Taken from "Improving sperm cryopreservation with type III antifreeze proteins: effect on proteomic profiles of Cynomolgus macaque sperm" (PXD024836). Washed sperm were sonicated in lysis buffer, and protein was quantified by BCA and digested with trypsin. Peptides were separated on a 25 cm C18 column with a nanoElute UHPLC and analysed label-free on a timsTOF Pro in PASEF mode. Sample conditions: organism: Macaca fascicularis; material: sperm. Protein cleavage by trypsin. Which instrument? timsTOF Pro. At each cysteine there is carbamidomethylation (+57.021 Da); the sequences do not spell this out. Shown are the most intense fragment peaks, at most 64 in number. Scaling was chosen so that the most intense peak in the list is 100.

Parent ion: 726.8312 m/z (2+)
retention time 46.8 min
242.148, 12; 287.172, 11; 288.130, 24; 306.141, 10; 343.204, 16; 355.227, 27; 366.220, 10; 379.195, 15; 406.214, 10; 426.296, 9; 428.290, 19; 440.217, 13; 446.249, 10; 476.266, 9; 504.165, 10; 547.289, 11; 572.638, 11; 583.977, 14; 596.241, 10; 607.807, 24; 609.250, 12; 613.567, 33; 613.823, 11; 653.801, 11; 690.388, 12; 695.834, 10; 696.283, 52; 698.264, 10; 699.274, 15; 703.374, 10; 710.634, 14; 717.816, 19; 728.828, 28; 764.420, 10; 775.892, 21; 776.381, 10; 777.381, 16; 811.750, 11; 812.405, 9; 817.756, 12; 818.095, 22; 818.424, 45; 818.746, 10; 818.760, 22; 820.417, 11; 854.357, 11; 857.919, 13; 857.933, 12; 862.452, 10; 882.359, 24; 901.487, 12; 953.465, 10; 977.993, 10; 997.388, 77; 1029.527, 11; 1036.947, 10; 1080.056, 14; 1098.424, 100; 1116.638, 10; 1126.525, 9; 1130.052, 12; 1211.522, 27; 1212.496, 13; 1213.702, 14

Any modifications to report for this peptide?
No, none to report.

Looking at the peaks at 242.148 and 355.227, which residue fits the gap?
A gap of 113.079 fits leucine or isoleucine (L/I), residue mass 113.084.

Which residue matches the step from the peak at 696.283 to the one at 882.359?
The interval measures 186.076 and matches tryptophan (W), residue mass 186.079.

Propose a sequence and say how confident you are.
GALLTDWSDDTMK
Estimated confidence: 99%
Alternative assignments: none

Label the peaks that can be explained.
242.15: b3; 355.23: b4; 379.20: y3; 504.17: int DWSD; 609.25: y5; 653.80: y11-H2O²⁺; 696.28: y6; 717.82: precursor-H2O²⁺; 882.36: y7; 997.39: y8; 1098.42: y9; 1211.52: y10